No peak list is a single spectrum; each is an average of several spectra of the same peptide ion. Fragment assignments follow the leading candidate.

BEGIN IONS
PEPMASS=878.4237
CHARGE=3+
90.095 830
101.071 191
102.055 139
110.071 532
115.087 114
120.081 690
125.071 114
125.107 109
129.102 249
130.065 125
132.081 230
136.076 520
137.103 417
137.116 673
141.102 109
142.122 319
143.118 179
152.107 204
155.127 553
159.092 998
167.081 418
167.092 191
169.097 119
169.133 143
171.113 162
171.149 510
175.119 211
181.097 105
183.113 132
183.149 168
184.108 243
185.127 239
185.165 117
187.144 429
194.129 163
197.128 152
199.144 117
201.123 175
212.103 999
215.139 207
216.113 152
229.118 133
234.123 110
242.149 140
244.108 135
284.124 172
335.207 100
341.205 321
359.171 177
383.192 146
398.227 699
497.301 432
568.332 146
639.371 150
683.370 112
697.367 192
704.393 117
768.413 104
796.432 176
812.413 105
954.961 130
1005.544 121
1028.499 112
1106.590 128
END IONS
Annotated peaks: {"171.113": "b1", "129.102": "y1-18", "1028.499": "b16-18^2", "143.118": "a1", "398.227": "a3", "101.071": "immonium Q", "120.081": "immonium F", "159.092": "immonium W"}
Putative peptide: [Carbamidomethyl]-LT[Carbamidomethyl]PNFSTWR[Carbamidomethyl]PCDQVE[Carbamidomethyl]AAVGWK
Match probability: 0.25
Competing matches: [Carbamidomethyl]-LT[Carbamidomethyl]PNFSTWR[Carbamidomethyl]PCD[Carbamidomethyl]QVEAAVGWK (prob. 0.25); HLISEATNYVAADYM[Oxidation]RHANERR (prob. 0.15)

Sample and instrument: Species: Escherichia coli. Fragmentation = HCD.